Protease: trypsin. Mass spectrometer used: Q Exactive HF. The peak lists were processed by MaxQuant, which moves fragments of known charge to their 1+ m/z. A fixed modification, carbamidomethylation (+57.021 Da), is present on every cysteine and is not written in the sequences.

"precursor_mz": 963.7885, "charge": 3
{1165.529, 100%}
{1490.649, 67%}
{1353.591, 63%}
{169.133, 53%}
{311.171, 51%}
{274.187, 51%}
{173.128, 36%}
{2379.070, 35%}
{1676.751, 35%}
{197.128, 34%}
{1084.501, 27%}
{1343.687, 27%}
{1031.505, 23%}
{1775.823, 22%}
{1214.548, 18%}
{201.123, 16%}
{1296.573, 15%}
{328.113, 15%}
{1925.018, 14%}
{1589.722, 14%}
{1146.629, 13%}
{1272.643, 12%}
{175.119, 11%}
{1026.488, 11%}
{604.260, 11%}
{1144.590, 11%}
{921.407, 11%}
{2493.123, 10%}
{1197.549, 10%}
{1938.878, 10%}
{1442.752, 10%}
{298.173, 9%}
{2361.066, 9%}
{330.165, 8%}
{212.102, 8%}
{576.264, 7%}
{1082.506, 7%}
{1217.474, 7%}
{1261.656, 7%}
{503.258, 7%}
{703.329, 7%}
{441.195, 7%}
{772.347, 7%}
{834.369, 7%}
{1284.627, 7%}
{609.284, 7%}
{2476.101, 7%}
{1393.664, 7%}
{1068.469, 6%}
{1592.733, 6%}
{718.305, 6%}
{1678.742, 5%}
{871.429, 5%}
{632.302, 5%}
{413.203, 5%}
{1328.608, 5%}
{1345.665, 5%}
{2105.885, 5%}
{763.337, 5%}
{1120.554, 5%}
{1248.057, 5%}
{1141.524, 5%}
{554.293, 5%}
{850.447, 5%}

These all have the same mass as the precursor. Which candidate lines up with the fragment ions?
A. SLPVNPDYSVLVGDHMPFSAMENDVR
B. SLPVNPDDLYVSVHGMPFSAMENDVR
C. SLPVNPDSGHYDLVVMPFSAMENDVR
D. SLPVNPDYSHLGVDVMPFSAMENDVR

The answer is B. Totals of matched b and y ions: 15 for A, 22 for B, 15 for C and 15 for D.

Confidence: secure
Fragment annotation: y10 (1165.529), y13 (1490.649), y12 (1353.591), PV-CO internal (169.133), PVN internal (311.171), y2 (274.187), a2 (173.128), y21 (2379.070), y15 (1676.751), PV internal (197.128), y16 (1775.823), b2 (201.123), y11 (1296.573), PDD internal (328.113), y14 (1589.722), y1 (175.119), y18++ (1026.488), PDDLY internal (604.260), y8 (921.407), y22 (2493.123), y17 (1938.878), b3 (298.173), y21-H2O (2361.066), NP internal (212.102), y4 (503.258), PDDLYV internal (703.329), PDDL internal (441.195), y7 (834.369), y22-NH3 (2476.101), y9 (1068.469), y5 (632.302), y6 (763.337), y20++ (1141.524)